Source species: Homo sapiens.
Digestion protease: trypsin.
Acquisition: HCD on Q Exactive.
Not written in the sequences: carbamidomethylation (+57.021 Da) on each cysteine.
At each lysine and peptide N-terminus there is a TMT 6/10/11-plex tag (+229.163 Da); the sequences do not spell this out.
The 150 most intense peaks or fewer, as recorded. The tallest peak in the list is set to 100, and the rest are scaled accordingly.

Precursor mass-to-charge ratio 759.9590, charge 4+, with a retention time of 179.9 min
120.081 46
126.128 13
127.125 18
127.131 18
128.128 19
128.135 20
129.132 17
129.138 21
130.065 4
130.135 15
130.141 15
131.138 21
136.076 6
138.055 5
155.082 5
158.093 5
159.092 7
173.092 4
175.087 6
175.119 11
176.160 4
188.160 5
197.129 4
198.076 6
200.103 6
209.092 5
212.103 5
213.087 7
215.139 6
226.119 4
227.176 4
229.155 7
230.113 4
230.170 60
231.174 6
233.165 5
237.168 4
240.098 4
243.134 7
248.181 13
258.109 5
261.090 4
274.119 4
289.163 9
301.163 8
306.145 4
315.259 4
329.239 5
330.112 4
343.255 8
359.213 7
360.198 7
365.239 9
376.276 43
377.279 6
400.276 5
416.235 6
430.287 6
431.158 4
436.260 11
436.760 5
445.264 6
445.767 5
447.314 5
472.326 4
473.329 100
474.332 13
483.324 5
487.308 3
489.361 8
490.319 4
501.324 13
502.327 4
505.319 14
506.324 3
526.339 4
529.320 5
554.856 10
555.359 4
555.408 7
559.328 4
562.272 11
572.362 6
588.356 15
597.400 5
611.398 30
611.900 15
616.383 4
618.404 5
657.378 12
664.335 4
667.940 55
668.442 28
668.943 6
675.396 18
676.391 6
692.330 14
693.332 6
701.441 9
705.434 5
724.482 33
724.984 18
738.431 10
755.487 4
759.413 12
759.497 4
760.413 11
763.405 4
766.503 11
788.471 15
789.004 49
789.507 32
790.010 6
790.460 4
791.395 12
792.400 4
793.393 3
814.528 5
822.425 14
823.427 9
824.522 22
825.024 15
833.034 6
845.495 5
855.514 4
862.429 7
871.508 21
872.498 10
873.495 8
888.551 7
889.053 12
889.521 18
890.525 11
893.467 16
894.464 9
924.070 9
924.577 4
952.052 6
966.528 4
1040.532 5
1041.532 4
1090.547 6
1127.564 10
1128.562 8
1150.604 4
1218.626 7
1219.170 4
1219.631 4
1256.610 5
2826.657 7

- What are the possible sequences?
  {"GLLRPGTALILLEAQAATGFIIDPK": "confident"}

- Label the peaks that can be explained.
  473.329 y2, 230.170 cleaved tag, 667.940 b11^2, 789.004 b13^2, 120.081 immonium F, 376.276 y1, 724.482 b12^2, 789.507 b13^2 isotope, 611.398 b10^2, 668.442 b11^2 isotope, 824.522 b14^2, 131.138 tag reporter, 129.138 tag reporter, 128.135 tag reporter, 128.128 tag reporter, 127.131 tag reporter, 724.984 b12^2 isotope, 127.125 tag reporter, 129.132 tag reporter, 130.141 tag reporter, 611.900 b10^2 isotope, 588.356 y3, 825.024 b14^2 isotope, 130.135 tag reporter, 474.332 y2 isotope, 126.128 tag reporter, 889.053 b15^2 isotope, 554.856 b9^2, 701.441 y4, 924.070 b16^2, 213.087 int DP, 888.551 b15^2, 243.134 int LE, 790.010 b13^2 2nd isotope, 668.943 b11^2 2nd isotope, 377.279 y1 isotope, 200.103 int AQ, 215.139 int LE-CO, 231.174 cleaved tag isotope, 814.528 y5, 155.082 int PG, 212.103 int GTA-H2O, 400.276 b2, 306.145 int TGF, 924.577 b16^2 isotope, 173.092 int TA, 227.176 int LL, 237.168 y2^2, 555.359 b9^2 isotope, 230.113 int GTA

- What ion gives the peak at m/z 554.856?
  It is b9^2 at m/z 554.856: the first 9 residues (GLLRPGTAL), charge 2+.

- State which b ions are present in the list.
  b2, b9, b10, b11, b12, b13, b14, b15 and b16.

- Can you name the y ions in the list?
  y1, y2, y3, y4 and y5.